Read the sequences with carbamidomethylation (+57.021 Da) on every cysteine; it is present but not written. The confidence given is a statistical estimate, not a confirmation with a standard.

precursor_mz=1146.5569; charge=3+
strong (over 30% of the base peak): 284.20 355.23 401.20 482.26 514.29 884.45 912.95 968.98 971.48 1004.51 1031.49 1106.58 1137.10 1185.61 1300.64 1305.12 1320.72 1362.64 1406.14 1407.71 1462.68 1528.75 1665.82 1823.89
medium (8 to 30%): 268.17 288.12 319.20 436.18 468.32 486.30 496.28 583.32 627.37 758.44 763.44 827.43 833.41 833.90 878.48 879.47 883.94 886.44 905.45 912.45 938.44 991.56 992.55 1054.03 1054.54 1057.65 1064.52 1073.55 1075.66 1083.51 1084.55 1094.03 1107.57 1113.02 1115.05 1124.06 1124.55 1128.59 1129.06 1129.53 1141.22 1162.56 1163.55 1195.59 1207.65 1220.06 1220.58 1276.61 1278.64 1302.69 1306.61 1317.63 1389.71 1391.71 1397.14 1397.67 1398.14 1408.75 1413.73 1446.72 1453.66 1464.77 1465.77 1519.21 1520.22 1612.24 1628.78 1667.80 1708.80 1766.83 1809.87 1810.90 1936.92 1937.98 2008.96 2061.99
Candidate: ITADLLSN(+0.98)GIDVYPQKEFDEDAEDRLVNEK
P(correct): 90%
Modified residues: deamidation on N8
Chemical formula: C149H233N37O56
Theoretical neutral mass: 3436.6522 Da
Mass error: -1.0 ppm
Matched intensity: 28%
Bonds covered: 14 of 29
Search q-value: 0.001
From protein: Septin-9 (Septin9, Q80UG5)
Residues: 459-488
Protein's organism: Mus musculus
Observed mass: 3436.649 Da
Ion assignments:
ion	m/z
y6	758.44
y9	1073.55
y11	1317.63
y17	2061.99
y17^2+	1031.49
y18^2+	1113.02
y19^2+	1162.56
y20^2+	1220.06
y21^2+	1276.61
y22^2+	1305.12
y23^2+	1362.64
y24^2+	1406.14
y25^2+	1462.68
y26^2+	1519.21
y28^2+	1612.24
b4	401.20
b5	514.29
b6	627.37
b9	886.44
y24-H2O^2+	1397.14
y25-H2O^2+	1453.66
b3-H2O	268.17
b5-H2O	496.28
a5	486.30
internal-TAD	288.12

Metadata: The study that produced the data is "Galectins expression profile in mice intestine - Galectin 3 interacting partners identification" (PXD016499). The sample originates from Mus musculus. Sample conditions: strain: C57BL/6; material: jejunum enterocytes. The protein sample was treated with trypsin for digestion. Ions fragmented via HCD.